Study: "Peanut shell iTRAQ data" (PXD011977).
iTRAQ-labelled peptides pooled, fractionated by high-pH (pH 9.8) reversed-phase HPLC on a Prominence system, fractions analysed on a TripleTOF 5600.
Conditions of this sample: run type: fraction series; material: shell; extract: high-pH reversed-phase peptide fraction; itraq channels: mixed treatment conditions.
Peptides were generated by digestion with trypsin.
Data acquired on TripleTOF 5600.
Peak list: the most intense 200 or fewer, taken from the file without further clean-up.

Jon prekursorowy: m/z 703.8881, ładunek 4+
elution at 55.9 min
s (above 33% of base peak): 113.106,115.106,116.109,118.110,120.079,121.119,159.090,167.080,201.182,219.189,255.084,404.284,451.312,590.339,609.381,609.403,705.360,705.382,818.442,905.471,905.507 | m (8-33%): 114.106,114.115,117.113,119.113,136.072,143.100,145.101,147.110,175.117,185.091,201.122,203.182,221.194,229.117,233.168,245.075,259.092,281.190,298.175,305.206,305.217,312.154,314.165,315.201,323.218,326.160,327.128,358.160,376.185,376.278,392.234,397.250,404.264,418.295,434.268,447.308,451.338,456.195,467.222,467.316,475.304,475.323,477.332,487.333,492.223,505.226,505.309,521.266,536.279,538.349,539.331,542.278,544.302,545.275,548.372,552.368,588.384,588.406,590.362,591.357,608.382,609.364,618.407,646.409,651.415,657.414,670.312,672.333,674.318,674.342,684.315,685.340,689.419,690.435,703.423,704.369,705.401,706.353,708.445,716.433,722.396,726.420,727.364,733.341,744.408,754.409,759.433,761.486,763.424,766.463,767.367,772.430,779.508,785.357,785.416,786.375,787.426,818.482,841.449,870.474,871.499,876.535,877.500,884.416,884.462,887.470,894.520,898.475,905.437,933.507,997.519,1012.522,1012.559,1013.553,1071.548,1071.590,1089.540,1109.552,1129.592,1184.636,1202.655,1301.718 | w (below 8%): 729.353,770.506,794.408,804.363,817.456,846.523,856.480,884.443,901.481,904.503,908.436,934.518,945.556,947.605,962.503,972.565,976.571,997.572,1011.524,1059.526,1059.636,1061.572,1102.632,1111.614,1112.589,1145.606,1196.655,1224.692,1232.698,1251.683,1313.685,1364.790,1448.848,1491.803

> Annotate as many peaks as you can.
y1 +K(itraq8): 451.312
y2 +T: 552.368
y3 +G: 609.381
y4 +V: 708.445
y5 +A: 779.508
y6 +D: 894.520
y9 +DEI: 1251.683
b1 +(itraq8)-V: 404.284
b2 +A: 475.323
b3 +D: 590.339
b5 +DL: 818.442
b6 +S: 905.471
b9 +PSI: 1202.655
b10 +V: 1301.718
y4-H2O: 690.435
y5-H2O: 761.486
y6-NH3: 877.500
b6-H2O: 887.470
b8-H2O: 1071.548
b9-H2O: 1184.636
a1: 376.278
internal LSP: 298.175
internal IDE: 358.160
internal FID: 376.185
internal FIDE: 505.226
tag reporter: 113.106
tag reporter: 114.106
tag reporter: 114.115
tag reporter: 115.106
tag reporter: 116.109
tag reporter: 117.113
tag reporter: 118.110
tag reporter: 119.113
tag reporter: 121.119

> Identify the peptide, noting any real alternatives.
(itraq8)-VADDLSPSIVFIDEIDAVGTK(itraq8)
Probability: 0.99
Close rivals: none

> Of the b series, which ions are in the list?
b1, b2, b3, b5, b6, b9 and b10.

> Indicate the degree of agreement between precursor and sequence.
The calculated m/z equals 703.8915; accordingly, the error equals -4.8 ppm.